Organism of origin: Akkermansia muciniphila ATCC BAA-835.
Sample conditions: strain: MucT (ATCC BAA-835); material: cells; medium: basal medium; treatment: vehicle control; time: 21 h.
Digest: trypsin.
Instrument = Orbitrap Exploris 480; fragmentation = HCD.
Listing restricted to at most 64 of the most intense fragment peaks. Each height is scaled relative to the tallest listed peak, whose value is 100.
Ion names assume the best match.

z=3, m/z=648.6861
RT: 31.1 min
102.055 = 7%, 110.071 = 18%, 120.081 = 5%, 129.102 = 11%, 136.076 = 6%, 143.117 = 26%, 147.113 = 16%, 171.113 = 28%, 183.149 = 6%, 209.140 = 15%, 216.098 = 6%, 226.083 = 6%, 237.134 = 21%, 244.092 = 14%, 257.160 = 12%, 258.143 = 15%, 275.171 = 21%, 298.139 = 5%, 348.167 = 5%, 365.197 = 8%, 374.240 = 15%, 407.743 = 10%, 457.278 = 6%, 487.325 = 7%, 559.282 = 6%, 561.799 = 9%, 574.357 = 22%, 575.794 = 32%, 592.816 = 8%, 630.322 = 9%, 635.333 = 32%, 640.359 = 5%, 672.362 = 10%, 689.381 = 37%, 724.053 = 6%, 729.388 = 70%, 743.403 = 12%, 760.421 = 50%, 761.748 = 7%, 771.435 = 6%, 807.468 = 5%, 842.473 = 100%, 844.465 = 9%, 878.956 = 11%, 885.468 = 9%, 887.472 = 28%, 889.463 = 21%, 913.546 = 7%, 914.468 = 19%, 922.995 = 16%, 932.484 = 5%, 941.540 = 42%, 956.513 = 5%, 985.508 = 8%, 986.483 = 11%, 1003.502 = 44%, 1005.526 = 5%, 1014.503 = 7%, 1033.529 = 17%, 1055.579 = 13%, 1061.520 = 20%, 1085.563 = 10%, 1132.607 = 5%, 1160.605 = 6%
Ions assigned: 147.113 -> y(1), 275.171 -> y(2), 374.240 -> y(3), 487.325 -> y(4), 574.357 -> y(5), 689.381 -> y(6), 760.421 -> y(7), 889.463 -> y(8), 1003.502 -> y(9), 887.472 -> y(16)²⁺, 922.995 -> y(17)²⁺, 171.113 -> b(2), 258.143 -> b(3), 729.388 -> b(7), 365.197 -> b(7)²⁺, 842.473 -> b(8), 941.540 -> b(9), 1055.579 -> b(10), 592.816 -> b(11)²⁺, 129.102 -> y(1)-H2O, 257.160 -> y(2)-H2O, 672.362 -> y(6)-NH3, 986.483 -> y(9)-NH3, 878.956 -> y(16)-NH3²⁺, 914.468 -> y(17)-NH3²⁺, 143.117 -> a(2), 913.546 -> a(9), 216.098 -> int NE-CO, 226.083 -> int NE-H2O, 244.092 -> int NE, 102.055 -> Imm-E
Peptide: VASSRLDIVNEADSLVQK
Confidence: 0.99
Modifications: none | Monoisotopic mass: 1943.0324 Da | Intensity explained: 68% | Bond coverage: 14 of 17 | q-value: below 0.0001 | Organism: Akkermansia muciniphila | Measured neutral mass: 1943.036 Da | Order taken from the database: S4-D7